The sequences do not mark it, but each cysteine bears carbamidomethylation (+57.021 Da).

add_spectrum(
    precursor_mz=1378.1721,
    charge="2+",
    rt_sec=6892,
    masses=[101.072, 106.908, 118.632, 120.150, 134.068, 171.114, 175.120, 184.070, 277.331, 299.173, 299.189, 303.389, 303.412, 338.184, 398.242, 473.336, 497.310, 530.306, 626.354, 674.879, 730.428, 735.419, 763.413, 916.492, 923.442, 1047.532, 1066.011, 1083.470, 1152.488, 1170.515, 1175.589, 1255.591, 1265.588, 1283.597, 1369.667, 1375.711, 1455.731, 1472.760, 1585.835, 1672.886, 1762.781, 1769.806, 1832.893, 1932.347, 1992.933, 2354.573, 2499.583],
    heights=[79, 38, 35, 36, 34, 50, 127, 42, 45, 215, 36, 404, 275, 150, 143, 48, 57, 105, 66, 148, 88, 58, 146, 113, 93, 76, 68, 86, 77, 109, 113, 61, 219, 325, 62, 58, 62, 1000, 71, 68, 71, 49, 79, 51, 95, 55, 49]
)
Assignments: {"1472.76": "y(14)", "1283.60": "b(11)", "1265.59": "b(11)-H2O", "299.17": "b(3)", "763.41": "b(7)", "398.24": "b(4)", "175.12": "y(1)", "916.49": "y(9)", "1175.59": "y(11)", "1170.52": "b(10)", "530.31": "y(5)", "1992.93": "y(18)", "923.44": "b(8)", "730.43": "y(7)", "1083.47": "b(9)", "1832.89": "y(17)", "101.07": "Q immonium", "1152.49": "b(10)-H2O", "1047.53": "y(10)", "1585.84": "y(15)", "1672.89": "y(16)", "626.35": "b(6)", "1455.73": "y(14)-NH3", "1369.67": "prec-NH3++", "1255.59": "b(23)++", "735.42": "a(7)", "1375.71": "y(13)", "497.31": "b(5)", "171.11": "b(2)"}
Best match: GLQVVEHCCSIPSLQMGETVANVAR, 99%
PTMs: only the fixed ones; Elemental formula: C114H191N35O38S3; Error: +1.6 ppm; Matched intensity: 70%; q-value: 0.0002; Measured neutral mass: 2754.330 Da; Order not fixed by the main ion series: G1-L2, S13-L14, G17-E18, T19-V20, A21-V23

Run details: Species: Drosophila melanogaster. The peptides result from digestion with trypsin. Ions fragmented via HCD.